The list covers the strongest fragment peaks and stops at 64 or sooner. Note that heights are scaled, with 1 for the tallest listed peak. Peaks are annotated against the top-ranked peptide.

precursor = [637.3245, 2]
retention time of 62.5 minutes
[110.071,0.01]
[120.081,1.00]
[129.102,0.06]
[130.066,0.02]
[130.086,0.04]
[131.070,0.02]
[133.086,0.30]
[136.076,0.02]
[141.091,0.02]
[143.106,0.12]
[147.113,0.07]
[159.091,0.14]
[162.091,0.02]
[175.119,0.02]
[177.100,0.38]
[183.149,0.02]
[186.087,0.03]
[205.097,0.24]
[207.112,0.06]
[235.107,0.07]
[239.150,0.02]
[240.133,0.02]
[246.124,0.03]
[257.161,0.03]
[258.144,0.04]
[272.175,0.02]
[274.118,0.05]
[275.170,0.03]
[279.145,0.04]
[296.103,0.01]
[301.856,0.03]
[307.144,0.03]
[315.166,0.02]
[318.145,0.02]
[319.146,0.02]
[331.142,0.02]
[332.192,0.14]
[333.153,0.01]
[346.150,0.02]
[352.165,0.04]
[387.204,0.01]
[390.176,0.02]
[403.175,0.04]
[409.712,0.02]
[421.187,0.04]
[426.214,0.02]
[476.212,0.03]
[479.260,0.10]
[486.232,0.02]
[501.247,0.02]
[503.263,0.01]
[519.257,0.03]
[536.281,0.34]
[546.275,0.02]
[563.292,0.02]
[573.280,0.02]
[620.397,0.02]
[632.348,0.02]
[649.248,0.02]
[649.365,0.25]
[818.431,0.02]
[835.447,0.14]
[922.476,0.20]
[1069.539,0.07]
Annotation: {"y(1)+": 147.113, "y(2)+": 275.170, "y(3)+": 332.192, "y(4)+": 479.260, "y(5)+": 536.281, "y(6)+": 649.365, "y(7)+": 835.447, "y(8)+": 922.476, "y(9)+": 1069.539, "b(2)+": 205.097, "b(3)+": 352.165, "y(1)-H2O+": 129.102, "y(1)-NH3+": 130.086, "y(2)-H2O+": 257.161, "y(2)-NH3+": 258.144, "y(3)-NH3+": 315.166, "y(5)-NH3+": 519.257, "y(7)-NH3++": 409.712, "b(4)-H2O+": 421.187, "a(2)+": 177.100, "int GQ": 186.087, "int FS-CO": 207.112, "int FS": 235.107, "int SW-CO": 246.124, "int SW": 274.118, "int FGQ": 333.153, "int SWL": 387.204, "int GFGQ": 390.176, "F immonium": 120.081, "W immonium": 159.091}
Best hit: GFFSWLGFGQK
Confidence: firm
Modified residues: none | Elemental formula: C64H84N14O14 | Theoretical neutral mass: 1272.6291 Da | Matched intensity: 77% | Bond coverage: 9 of 10 | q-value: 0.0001 | Measured neutral mass: 1272.634 Da | Residues whose order the peaks leave open: G1-F2

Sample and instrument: Cleavage enzyme: trypsin. The spectra come from Q Exactive, and fragmentation was by HCD.